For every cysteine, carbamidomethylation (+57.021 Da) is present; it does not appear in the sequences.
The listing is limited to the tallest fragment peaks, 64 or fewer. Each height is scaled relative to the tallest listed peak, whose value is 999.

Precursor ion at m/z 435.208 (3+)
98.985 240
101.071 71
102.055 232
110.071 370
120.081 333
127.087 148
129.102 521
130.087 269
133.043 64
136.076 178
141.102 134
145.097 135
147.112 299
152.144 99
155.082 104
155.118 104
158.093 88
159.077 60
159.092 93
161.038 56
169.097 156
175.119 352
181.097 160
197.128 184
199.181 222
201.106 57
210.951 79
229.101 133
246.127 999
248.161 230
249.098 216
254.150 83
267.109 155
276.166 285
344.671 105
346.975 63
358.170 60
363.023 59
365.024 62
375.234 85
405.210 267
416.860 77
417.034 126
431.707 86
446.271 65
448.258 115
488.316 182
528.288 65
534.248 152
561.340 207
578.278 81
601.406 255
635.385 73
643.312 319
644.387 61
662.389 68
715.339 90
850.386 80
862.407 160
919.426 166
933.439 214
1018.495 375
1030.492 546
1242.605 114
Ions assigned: 147.112 y1 +K; 248.161 y2 +T; 578.278 y5 +NSE; 715.339 y6 +H; 358.170 y6^2; 862.407 y7 +F; 431.707 y7^2; 933.439 y8 +A; 1030.492 y9 +P; 129.102 y1-H2O; 130.087 y1-NH3; 133.043 a1; 246.127 a2; 102.055 imm E; 110.071 imm H; 120.081 imm F
Leading candidate: CLPAFHNSETK
Chance of being right: 0.99
Mods: only the fixed ones
Elemental formula: C56H86N16O18S
Matched intensity: 40%
Bond coverage: 7 of 10
Organism: Pseudomonas aeruginosa
Measured neutral mass: 1302.602 Da
Order not fixed by the main ion series: C1-L2, N7-E9

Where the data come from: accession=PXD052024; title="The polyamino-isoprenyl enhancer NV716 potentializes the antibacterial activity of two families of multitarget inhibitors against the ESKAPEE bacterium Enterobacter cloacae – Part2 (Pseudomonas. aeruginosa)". The biological material was derived from Pseudomonas aeruginosa BWHPSA046. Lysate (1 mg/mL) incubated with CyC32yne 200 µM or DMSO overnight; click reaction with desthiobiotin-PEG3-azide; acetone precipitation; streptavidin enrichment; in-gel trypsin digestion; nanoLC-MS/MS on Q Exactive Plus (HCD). The sample: strain: PAO1; material: total cell lysate; extract: streptavidin enrichment of desthiobiotin-clicked proteins. Cleaved with trypsin. Instrument for these spectra: Q Exactive Plus. The peak lists were processed by MaxQuant, which moves fragments of known charge to their 1+ m/z.